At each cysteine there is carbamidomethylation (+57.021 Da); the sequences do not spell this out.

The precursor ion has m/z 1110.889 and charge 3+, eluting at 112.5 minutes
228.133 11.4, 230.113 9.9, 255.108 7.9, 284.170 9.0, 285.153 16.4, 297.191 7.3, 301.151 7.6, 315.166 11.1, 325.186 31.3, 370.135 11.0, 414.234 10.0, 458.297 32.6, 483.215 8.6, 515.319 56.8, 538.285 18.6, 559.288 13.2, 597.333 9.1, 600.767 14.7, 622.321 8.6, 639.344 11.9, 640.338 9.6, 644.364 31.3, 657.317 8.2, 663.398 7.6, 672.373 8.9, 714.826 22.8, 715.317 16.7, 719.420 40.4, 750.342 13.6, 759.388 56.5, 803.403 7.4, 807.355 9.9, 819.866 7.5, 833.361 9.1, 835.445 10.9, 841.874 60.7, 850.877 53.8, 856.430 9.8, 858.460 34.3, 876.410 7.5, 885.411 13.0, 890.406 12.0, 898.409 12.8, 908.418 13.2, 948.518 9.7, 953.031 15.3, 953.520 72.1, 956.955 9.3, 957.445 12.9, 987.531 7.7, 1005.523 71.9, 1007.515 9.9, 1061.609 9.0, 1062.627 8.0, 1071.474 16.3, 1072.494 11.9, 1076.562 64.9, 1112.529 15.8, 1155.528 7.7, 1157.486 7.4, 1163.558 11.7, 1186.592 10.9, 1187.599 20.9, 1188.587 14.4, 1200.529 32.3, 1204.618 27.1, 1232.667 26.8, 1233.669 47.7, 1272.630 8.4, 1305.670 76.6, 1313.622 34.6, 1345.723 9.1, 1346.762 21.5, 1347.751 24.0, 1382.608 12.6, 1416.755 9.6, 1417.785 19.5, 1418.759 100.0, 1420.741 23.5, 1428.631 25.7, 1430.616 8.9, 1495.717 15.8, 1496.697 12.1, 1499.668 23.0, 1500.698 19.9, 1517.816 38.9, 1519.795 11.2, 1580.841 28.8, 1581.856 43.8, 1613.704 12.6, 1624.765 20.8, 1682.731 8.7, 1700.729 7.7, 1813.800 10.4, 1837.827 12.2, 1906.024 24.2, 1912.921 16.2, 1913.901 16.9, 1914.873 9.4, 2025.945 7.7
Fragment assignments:
| m/z | ion |
|---|---|
| 458.30 | y4 |
| 515.32 | y5 |
| 644.36 | y6 |
| 759.39 | y7 |
| 858.46 | y8 |
| 1005.52 | y9 |
| 1076.56 | y10 |
| 1204.62 | y11 |
| 1305.67 | y12 |
| 1418.76 | y13 |
| 1517.82 | y14 |
| 657.32 | b7 |
| 908.42 | b9 |
| 1071.47 | b10 |
| 1200.53 | b11 |
| 600.77 | b11²⁺ |
| 1313.62 | b12 |
| 1428.63 | b13 |
| 714.83 | b13²⁺ |
| 1499.67 | b14 |
| 750.34 | b14²⁺ |
| 1613.70 | b15 |
| 807.36 | b15²⁺ |
| 1700.73 | b16 |
| 850.88 | b16²⁺ |
| 1813.80 | b17 |
| 1912.92 | b18 |
| 956.96 | b18²⁺ |
| 1163.56 | b22²⁺ |
| 987.53 | y9-H2O |
| 1186.59 | y11-H2O |
| 1187.60 | y11-NH3 |
| 325.19 | b4-H2O |
| 890.41 | b9-H2O |
| 1682.73 | b16-H2O |
| 841.87 | b16-H2O²⁺ |
| 898.41 | b17-H2O²⁺ |
| 230.11 | internal TQ |
| 301.15 | internal TQA |
| 414.23 | internal NSLV |
Top candidate: SAIANAEHNYELDANSLVITQAFVDEGPTLK (98%)
Modifications: none
Formula: C146H228N38O51
Theoretical neutral mass: 3329.6416 Da
Matched intensity: 55%
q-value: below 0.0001
Source protein: Large ribosomal subunit protein uL22 (rplV, A0ABM5M3M4)
Position in protein: 53-83
Taxon: Bacillus atrophaeus
Order taken from the database: S1-E7, H8-N9, P28-K31
Looks chimeric with: TNVPNIYAIGDIIDGPPLAHK, charge 2, m/z 1109.60; its peaks: y2 284.17, b3 315.17, b6 639.34, y7 719.42, y12 1232.67

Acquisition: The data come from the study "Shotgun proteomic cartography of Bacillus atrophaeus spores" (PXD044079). The sample comes from Bacillus atrophaeus ATCC 9372. Experimental condition: strain: ATCC 9372; material: spores; extract: SDS-PAGE single band, trypsin digest. Protein cleavage by trypsin. Instrument of acquisition: Q Exactive HF.